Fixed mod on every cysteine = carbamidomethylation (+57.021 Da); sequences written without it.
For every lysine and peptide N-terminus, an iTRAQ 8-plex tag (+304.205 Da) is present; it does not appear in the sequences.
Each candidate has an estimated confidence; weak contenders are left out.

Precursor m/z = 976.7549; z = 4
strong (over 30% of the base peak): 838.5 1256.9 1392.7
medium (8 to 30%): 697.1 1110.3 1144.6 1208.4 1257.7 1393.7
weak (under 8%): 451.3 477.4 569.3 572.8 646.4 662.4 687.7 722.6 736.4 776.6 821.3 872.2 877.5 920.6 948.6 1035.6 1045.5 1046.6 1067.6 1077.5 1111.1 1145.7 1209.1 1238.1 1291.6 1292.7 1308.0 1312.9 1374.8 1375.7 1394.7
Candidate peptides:
1. TAPLNEDVFTPPVPSPAPSLDSDIQELSEQIHR - 0.90
PTMs: only the fixed ones; Chemical formula: C165[13C]7H271N44[15N]O58; Calculated monoisotopic mass: 3902.9845 Da; Precursor mass error: +1.5 ppm; Matched intensity: 73%; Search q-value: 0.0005; Protein: Period circadian protein homolog 1 (Per1, Q8CHI5); Protein positions: 463-495
Peak labels: y23+++ at 838.5, b10 at 1392.7, y23++ at 1256.9, b10 M+1 at 1393.7, y20++ at 1110.3, y22++ at 1208.4, b10++ at 697.1, b8 at 1144.6, b7 at 1045.5, b9 at 1291.6, b8 M+1 at 1145.7, b7 M+1 at 1046.6, b2 at 477.4, b9 M+1 at 1292.7

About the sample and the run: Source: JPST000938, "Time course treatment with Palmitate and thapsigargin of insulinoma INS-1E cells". The sample was sourced from Rattus rattus. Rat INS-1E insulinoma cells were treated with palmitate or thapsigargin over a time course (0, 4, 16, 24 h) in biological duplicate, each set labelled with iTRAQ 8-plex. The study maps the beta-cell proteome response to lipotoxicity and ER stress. The sample: material: INS-1E insulinoma cells; strain: INS-1E. Proteins were proteolysed with trypsin. Spectra were recorded on LTQ Orbitrap Velos using CID fragmentation. Fragment m/z values are accurate only to about 0.5.